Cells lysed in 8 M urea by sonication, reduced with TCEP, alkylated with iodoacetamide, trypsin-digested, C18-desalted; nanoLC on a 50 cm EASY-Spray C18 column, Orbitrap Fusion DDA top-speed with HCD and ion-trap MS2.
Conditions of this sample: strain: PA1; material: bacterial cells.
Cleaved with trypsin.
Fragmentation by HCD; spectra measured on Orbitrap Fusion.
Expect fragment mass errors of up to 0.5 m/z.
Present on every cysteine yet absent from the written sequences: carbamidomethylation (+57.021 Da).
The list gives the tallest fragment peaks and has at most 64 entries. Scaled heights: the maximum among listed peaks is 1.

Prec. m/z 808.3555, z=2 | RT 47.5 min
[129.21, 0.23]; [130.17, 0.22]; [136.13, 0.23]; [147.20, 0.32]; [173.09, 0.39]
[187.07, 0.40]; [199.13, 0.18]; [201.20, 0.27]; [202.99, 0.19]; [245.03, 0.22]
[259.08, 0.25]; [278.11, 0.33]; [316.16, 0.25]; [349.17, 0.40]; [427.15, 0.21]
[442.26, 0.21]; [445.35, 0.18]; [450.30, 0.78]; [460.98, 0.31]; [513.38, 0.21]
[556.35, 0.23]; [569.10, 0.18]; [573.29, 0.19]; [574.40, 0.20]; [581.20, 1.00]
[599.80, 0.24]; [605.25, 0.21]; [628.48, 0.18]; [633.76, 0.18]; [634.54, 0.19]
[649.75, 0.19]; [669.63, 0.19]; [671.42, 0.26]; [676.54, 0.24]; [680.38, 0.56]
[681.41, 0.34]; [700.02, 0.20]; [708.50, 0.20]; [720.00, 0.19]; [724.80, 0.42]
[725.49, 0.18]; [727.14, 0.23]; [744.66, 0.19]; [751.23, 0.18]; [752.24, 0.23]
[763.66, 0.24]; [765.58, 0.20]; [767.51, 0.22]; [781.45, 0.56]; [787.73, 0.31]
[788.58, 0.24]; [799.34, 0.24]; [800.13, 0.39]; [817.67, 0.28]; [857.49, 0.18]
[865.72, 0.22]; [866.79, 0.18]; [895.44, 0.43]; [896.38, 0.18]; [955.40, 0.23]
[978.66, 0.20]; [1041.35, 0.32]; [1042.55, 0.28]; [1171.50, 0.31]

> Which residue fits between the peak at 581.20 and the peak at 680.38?
With a residue mass of 99.07, valine (V) matches the gap of 99.18.

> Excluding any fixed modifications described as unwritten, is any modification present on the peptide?
Affirmative: oxidation on M6.

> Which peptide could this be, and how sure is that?
ISDEEM(ox)NTVMTAMK (99%)

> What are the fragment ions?
147.20: y1 +K; 278.11: y2 +M; 349.17: y3 +A; 450.30: y4 +T; 581.20: y5 +M; 680.38: y6 +V; 781.45: y7 +T; 895.44: y8 +N; 1171.50: y10 +EM(ox); 708.50: y12 2+ +DE; 201.20: b2 +IS; 316.16: b3 +D; 445.35: b4 +E; 574.40: b5 +E; 129.21: y1-H2O; 427.15: b4-H2O; 173.09: a2; 799.34: precursor-H2O 2+; 896.38: y8 13C

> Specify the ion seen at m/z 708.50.
The peak at m/z 708.50 is the ion y12 2+, which here means the last 12 residues (DEEMNTVMTAMK), charge 2+.

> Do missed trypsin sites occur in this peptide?
Count: 0.